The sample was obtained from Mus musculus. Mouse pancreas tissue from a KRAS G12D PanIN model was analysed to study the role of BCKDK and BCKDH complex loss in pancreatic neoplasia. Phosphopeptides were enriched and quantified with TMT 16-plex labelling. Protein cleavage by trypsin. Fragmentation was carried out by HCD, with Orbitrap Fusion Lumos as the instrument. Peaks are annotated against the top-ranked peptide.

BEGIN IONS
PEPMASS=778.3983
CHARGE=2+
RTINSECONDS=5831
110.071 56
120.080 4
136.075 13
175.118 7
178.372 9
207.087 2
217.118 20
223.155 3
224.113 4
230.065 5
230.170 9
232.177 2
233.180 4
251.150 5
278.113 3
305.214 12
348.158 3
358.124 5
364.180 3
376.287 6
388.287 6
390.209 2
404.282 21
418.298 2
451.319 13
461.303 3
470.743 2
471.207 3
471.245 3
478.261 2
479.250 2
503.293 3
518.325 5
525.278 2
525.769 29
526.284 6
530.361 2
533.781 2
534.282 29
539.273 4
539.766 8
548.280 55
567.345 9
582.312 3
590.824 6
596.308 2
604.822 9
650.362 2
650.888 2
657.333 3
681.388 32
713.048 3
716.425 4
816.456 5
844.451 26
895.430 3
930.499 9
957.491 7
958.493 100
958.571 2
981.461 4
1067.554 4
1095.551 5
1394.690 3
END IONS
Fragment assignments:
- y2 +PT, 217.118
- y3 +M, 348.158
- b1 +[TMTpro]-V, 404.282
- b2 +Y, 567.345
- b3 +N, 681.388
- b4 +Y, 844.451
- b5 +N, 958.493
- b6 +H, 1095.551
- b6^2, 548.280
- b7^2 +L, 604.822
- b6-18^2, 539.273
- b6-17^2, 539.766
- b7-17^2, 596.308
- a1, 376.287
- a4, 816.456
- a5, 930.499
- a6, 1067.554
- internal HL-28, 223.155
- internal HL, 251.150
- internal YN, 278.113
- immonium H, 110.071
- immonium Y, 136.075
- cleaved tag, 305.214
Match: [TMTpro]-VYNYNHLMPT
Match confidence: 0.99
Theoretical neutral mass: 1554.7825 Da
Mass error: -0.3 ppm
Explained intensity: 66%
Bonds covered: 8 of 9
From protein: Large ribosomal subunit protein eL27 (Rpl27, P61358)
Location: 74-83
Protein's organism: Mus musculus
Measured neutral mass: 1554.782 Da
Specificity: one end was not made by the enzyme